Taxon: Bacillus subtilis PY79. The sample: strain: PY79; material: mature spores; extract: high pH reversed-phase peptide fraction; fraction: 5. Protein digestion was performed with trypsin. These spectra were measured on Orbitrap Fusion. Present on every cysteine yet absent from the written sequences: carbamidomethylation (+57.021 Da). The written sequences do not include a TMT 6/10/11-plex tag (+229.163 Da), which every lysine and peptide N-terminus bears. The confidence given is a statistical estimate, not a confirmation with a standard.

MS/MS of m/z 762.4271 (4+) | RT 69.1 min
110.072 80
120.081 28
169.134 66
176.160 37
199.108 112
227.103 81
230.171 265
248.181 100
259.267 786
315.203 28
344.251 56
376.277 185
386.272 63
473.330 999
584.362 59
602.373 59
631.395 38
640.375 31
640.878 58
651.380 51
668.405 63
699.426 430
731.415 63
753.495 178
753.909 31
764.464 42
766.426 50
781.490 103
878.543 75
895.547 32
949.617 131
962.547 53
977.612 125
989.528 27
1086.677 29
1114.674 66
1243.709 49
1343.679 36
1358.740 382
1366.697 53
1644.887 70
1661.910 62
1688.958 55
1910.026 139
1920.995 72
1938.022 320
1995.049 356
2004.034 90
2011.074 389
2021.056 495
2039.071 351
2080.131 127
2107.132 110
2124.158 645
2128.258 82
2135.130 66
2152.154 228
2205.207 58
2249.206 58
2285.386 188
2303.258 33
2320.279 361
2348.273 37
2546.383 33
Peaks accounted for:
imm H 110.07
imm F 120.08
internal PE-CO 199.11
internal PE 227.10
tag ion 230.17
y1 376.28
b1 386.27
y2 473.33
y3-H2O 584.36
y3 602.37
b4-NH3 651.38
b4 668.41
y4 699.43
a5 753.50
b5-NH3 764.46
b5 781.49
b6 878.54
y6 895.55
a7 949.62
b7 977.61
a8 1086.68
b8 1114.67
b9 1243.71
b10 1358.74
b12-NH3 1644.89
b12 1661.91
y12 1688.96
a14 1910.03
b14-NH3 1921.00
b14 1938.02
a15 2011.07
b15-H2O 2021.06
b15 2039.07
a16 2124.16
b16-NH3 2135.13
b16 2152.15
b17 2249.21
a18 2320.28
b18 2348.27
y20-H2O 2546.38
Match: RPQGIPVHEDFRFETIPVPEPK
Confidence: 99%
Other contenders: none
PTMs: only the fixed ones
Calculated monoisotopic mass: 3045.6806 Da
Explained intensity: 73%
Bond coverage: 17 of 21
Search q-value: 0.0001
Source protein: Putative NADP-dependent oxidoreductase YfmJ (yfmJ, O34812)
Location: 13-34
Observed mass: 3045.679 Da